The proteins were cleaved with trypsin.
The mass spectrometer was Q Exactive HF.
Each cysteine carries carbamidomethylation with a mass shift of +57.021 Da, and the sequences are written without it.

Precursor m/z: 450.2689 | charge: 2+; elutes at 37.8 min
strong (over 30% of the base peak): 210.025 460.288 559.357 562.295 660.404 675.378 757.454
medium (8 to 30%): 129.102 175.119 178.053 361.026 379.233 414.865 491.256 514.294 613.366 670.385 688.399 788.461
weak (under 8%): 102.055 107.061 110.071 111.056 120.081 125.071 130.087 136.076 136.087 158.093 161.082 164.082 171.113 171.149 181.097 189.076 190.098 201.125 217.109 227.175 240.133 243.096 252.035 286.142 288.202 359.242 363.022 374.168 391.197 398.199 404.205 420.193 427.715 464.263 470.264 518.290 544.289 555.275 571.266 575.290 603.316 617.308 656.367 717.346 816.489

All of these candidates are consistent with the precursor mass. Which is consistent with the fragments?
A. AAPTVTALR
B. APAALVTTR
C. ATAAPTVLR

Pick A, AAPTVTALR. Matching the b and y ions to the spectrum gives 9 for A, 3 for B and 2 for C.

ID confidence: confident
Ions assigned: 125.07 b2-H2O, 158.09 y1-NH3, 175.12 y1, 240.13 b3, 288.20 y2, 359.24 y3, 379.23 y7^2+, 460.29 y4, 470.26 internal-PTVTA, 559.36 y5, 660.40 y6, 757.45 y7